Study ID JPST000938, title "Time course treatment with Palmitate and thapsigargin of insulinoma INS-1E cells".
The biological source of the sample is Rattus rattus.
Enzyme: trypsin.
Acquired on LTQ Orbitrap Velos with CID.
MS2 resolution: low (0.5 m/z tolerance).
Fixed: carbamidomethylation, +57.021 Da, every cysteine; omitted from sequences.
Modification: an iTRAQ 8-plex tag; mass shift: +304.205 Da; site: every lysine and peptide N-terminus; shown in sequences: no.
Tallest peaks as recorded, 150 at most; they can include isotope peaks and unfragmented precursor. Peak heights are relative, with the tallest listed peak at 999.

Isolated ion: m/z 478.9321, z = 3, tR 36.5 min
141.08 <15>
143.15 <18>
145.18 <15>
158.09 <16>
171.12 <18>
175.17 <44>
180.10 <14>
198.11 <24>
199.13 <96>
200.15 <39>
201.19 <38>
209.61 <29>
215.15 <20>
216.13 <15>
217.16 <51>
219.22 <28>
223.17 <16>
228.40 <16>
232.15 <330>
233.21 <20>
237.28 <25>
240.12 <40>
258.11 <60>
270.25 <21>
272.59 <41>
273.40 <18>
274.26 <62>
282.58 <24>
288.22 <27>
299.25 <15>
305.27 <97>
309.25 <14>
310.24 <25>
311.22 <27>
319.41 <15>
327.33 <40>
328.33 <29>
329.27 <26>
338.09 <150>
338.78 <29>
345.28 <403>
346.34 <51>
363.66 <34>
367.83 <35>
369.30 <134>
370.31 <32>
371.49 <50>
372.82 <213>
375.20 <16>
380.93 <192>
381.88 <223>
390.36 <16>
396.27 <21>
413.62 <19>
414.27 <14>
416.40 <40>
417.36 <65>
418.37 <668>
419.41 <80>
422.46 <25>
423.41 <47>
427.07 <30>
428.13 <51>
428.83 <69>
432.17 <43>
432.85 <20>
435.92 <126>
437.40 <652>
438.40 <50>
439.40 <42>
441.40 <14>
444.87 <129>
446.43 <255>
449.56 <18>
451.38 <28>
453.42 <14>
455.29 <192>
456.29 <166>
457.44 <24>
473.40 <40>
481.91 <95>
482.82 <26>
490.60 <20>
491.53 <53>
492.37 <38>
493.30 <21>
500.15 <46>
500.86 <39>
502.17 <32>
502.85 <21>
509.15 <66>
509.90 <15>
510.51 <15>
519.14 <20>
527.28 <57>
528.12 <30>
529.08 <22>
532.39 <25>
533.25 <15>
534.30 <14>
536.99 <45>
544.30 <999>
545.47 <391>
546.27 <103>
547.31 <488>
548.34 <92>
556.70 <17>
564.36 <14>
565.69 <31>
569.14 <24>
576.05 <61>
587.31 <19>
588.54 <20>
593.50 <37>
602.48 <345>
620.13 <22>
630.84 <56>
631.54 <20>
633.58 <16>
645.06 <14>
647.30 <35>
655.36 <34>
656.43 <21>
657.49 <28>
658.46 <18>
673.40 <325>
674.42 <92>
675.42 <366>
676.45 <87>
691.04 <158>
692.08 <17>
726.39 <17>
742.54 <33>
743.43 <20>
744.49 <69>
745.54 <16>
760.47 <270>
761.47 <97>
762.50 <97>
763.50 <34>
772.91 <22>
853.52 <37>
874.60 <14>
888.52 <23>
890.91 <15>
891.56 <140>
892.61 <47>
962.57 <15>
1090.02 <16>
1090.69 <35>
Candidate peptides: {"LEQSEAQLGR": "99%"}
Intensity explained: 62% | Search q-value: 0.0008 | Protein: COP9 signalosome complex subunit 5 (Cops5, F7EUU4) | Location: 328-337 | Observed mass: 1433.774 Da | Stretches of unproven order: none
Peak labels:
175.17: y(1)+
232.15: y(2)+
345.28: y(3)+
380.93: y(7)++
381.88: b(4)++
418.37: b(1)+
419.41: b(1)+ M+1
435.92: y(8)-H2O++
437.40: b(5)-H2O++
444.87: y(8)++
446.43: b(5)++
455.29: y(4)-H2O+
481.91: b(6)++
544.30: y(5)+
545.47: y(5)+ M+1
547.31: b(2)+
548.34: b(2)+ M+1
602.48: b(8)++
673.40: y(6)+
674.42: y(6)+ M+1
675.42: b(3)+
676.45: b(3)+ M+1
744.49: b(4)-H2O+
745.54: b(4)-H2O+ M+1
760.47: y(7)+
761.47: y(7)+ M+1
888.52: y(8)+
891.56: b(5)+
892.61: b(5)+ M+1
1090.69: b(7)+